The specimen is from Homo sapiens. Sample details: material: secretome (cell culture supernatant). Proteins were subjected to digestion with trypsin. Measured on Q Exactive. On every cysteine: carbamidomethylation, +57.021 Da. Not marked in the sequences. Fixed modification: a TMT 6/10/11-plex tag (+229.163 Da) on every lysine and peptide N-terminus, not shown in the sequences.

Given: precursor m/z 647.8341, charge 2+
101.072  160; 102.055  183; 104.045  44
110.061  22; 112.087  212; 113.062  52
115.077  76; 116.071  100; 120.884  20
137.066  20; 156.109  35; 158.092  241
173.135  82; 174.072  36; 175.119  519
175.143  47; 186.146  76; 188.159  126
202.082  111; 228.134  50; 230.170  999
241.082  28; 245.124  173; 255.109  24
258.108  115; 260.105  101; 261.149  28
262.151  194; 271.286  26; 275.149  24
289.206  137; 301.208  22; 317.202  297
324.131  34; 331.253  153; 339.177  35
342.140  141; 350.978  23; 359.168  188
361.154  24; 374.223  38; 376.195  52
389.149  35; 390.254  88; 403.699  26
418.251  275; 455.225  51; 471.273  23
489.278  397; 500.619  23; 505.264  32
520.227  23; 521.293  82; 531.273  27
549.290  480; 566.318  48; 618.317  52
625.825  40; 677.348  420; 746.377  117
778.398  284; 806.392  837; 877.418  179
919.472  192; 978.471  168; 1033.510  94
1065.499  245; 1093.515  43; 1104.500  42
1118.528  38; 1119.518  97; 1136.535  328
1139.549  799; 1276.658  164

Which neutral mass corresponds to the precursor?
With 1.00728 as the proton mass, (m/z − 1.00728) × 2 = 1293.654 Da.

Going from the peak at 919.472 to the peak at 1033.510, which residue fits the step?
The match is asparagine (N): gap 114.038, residue mass 114.043.

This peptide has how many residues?
It contains 9 residues.

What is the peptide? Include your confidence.
STMQELNSR
ID confidence: firm, 99%

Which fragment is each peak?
[(175.119, "y1"), (262.151, "y2"), (376.195, "y3"), (489.278, "y4"), (618.317, "y5"), (746.377, "y6"), (877.418, "y7"), (978.471, "y8"), (317.202, "b1"), (418.251, "b2"), (549.290, "b3"), (677.348, "b4"), (806.392, "b5"), (919.472, "b6"), (1033.510, "b7"), (158.092, "y1-NH3"), (245.124, "y2-NH3"), (359.168, "y3-NH3"), (471.273, "y4-H2O"), (289.206, "a1"), (390.254, "a2"), (521.293, "a3"), (778.398, "a5"), (202.082, "internal-NS"), (228.134, "internal-LN"), (258.108, "internal-QE"), (260.105, "internal-MQ"), (361.154, "internal-TMQ"), (389.149, "internal-MQE"), (101.072, "Imm-Q"), (102.055, "Imm-E"), (112.087, "Imm-R-NH3"), (230.170, "tag ion")]